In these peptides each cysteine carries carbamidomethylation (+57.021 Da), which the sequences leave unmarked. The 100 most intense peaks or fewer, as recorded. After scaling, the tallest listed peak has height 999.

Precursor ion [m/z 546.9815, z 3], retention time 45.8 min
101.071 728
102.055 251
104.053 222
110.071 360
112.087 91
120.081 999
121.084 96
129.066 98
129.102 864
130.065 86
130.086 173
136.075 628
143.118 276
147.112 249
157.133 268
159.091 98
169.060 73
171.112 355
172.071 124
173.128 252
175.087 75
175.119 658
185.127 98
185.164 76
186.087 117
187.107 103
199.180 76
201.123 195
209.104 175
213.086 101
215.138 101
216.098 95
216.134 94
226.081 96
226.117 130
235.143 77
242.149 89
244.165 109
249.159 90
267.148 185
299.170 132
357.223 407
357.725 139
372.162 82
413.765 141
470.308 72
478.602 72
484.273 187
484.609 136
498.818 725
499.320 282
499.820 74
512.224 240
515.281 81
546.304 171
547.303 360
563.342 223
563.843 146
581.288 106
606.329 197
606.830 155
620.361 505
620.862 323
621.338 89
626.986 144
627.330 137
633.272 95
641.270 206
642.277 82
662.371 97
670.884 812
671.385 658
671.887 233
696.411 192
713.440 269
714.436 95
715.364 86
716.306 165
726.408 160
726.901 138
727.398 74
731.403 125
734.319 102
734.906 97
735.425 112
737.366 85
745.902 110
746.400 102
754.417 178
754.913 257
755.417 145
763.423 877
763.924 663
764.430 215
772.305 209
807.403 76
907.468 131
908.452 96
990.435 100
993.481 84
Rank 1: LGQTNEGLIPVSVRR
Confidence: high
Also possible: none
Monoisotopic mass: 1637.9213 Da
Precursor error: +0.8 ppm
Intensity explained: 47%
Backbone bonds with an ion: 10 of 14
Neutral mass: 1637.923 Da
Peak labels: 175.119 is y1; 713.440 is y6; 357.223 is y6^2; 413.765 is y7^2; 470.308 is y8^2; 498.818 is y9^2; 563.342 is y10^2; 620.361 is y11^2; 670.884 is y12^2; 763.423 is y14^2; 171.112 is b2; 299.170 is b3; 696.411 is y6-17; 662.371 is y12-17^2; 754.417 is y14-18^2; 754.913 is y14-17^2; 143.118 is a2; 101.071 is immonium Q; 102.055 is immonium E; 112.087 is immonium R-17; 357.725 is y6^2 isotope; 499.320 is y9^2 isotope; 499.820 is y9^2 2nd isotope; 563.843 is y10^2 isotope; 620.862 is y11^2 isotope; 671.385 is y12^2 isotope; 671.887 is y12^2 2nd isotope; 755.417 is y14-17^2 isotope; 763.924 is y14^2 isotope; 764.430 is y14^2 2nd isotope

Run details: Taxon: Homo sapiens. Sample details: material: ejaculated spermatozoa. The enzyme used for digestion was trypsin. Fragmentation method: HCD.